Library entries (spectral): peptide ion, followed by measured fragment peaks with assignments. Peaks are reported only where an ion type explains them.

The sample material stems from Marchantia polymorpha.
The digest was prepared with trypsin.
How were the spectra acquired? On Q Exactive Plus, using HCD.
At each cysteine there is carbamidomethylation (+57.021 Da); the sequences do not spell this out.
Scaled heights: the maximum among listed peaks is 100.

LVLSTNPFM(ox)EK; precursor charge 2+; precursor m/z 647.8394
102.055 (2) imm E
120.081 (13) imm F
129.102 (9) y1-H2O
130.086 (3) y1-NH3
147.112 (6) y1
173.128 (5) LS-CO internal
183.112 (3) LS-H2O internal
185.164 (100) a2
198.086 (2) TN-H2O internal
201.123 (10) LS internal
213.159 (78) b2
216.097 (3) TN internal
258.144 (5) y2-H2O
276.155 (3) y2
300.191 (2) VLS internal
326.243 (7) b3
423.188 (8) y3
432.696 (2) y7-H2O^2
521.204 (3) PFM(ox)E internal
570.255 (3) y4
603.317 (11) y5-CH4SO
667.311 (36) y5
717.352 (4) y6-CH4SO
781.352 (12) y6
818.403 (5) y7-CH4SO
882.401 (14) y7
905.432 (15) y8-CH4SO
969.432 (33) y8
1018.520 (21) y9-CH4SO
1082.517 (42) y9
Estimated confidence: firm, 99%

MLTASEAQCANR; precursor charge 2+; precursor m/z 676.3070
101.071 (4) imm Q
104.053 (17) imm M
145.097 (9) TA-CO internal
173.092 (12) TA internal
175.119 (14) y1
197.127 (3) LT-H2O internal
215.139 (4) LT internal
217.081 (7) SE internal
217.137 (100) a2
232.073 (3) CA internal
245.131 (38) b2
260.124 (6) TAS internal
289.160 (10) y2
328.168 (15) b3-H2O
346.179 (19) b3
360.198 (7) y3
399.205 (10) b4-H2O
520.227 (21) y4
545.238 (10) y10-H2O^2
633.293 (3) b6
648.286 (23) y5
667.295 (6) precursor-H2O^2
719.327 (41) y6
848.369 (28) y7
918.373 (4) y8-NH3
935.397 (64) y8
1006.432 (41) y9
1089.479 (4) y10-H2O
1107.481 (74) y10
Estimated confidence: firm, 99%

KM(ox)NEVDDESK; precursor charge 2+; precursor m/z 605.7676
101.108 (11) a1
102.056 (8) imm E
129.102 (100) y1-H2O
130.086 (17) y1-NH3
147.113 (55) y1
212.139 (7) b2-CH4SO
216.134 (18) y2-H2O
234.144 (48) y2
345.177 (13) y3-H2O
478.215 (18) y4
573.766 (75) precursor-CH4SO^2
593.238 (16) y5
596.752 (13) precursor-H2O^2
597.255 (30) precursor-NH3^2
692.302 (13) y6
848.333 (9) b7
935.389 (23) y8
1082.426 (14) y9
Estimated confidence: firm, 99%

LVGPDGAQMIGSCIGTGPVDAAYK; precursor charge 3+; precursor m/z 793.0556
104.053 (13) imm M
129.102 (6) y1-H2O
130.086 (5) y1-NH3
133.043 (33) imm C(cam)
136.075 (5) imm Y
147.113 (12) y1
159.076 (5) GT internal
171.112 (6) IG internal
185.165 (24) a2
213.159 (14) b2
270.108 (7) GPD internal
287.080 (11) GSC-H2O internal
305.091 (8) GSC internal
310.176 (13) y2
312.154 (5) PVD internal
369.177 (5) VGPD internal
381.213 (9) y3
382.202 (17) y7^2
410.712 (6) y8^2
452.251 (21) y4
454.228 (5) PVDAA internal
480.743 (12) y10-H2O^2
537.286 (6) y11-H2O^2
567.276 (18) y5
610.317 (9) b7
617.295 (6) y12-H2O^2
666.347 (6) y6
738.378 (25) b8
763.397 (41) y7
820.418 (59) y8
851.408 (5) b9-H2O
869.417 (47) b9
921.466 (28) y9
960.478 (31) y10-H2O
978.487 (100) y10
982.502 (27) b10
1039.527 (9) b11
1073.562 (8) y11-H2O
1074.543 (10) y11-NH3
1091.571 (19) y11
1108.546 (9) b12-H2O
1126.558 (5) b12
1268.572 (6) b13-H2O
1286.585 (12) b13
1377.647 (7) y14-H2O
1395.647 (8) y14
Estimated confidence: firm, 99%